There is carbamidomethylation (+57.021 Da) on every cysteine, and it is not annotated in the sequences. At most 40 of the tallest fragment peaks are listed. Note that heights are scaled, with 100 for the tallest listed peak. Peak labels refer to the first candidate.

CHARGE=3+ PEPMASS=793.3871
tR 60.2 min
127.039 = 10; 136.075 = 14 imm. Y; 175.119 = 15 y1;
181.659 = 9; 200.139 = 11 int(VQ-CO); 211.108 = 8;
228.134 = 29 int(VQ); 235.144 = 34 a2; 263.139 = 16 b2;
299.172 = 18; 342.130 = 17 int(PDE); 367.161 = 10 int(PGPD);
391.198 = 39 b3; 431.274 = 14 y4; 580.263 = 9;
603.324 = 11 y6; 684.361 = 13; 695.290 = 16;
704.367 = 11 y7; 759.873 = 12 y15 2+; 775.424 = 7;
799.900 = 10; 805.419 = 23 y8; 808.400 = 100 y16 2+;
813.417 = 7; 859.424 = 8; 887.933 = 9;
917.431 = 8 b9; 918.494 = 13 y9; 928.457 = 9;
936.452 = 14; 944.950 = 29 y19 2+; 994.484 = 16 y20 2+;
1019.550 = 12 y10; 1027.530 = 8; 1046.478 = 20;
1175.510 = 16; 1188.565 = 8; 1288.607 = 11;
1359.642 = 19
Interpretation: YVQVN[Deamidated]GTPGPDETTLTTGDAGKR
How sure: 45%
Precursor neutral mass: 2377.139 Da

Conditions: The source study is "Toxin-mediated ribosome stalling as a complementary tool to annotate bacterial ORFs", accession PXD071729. Sample origin: Mycobacterium tuberculosis H37Rv. Proteins were cut into peptides with trypsin. The instrument used was Orbitrap Eclipse.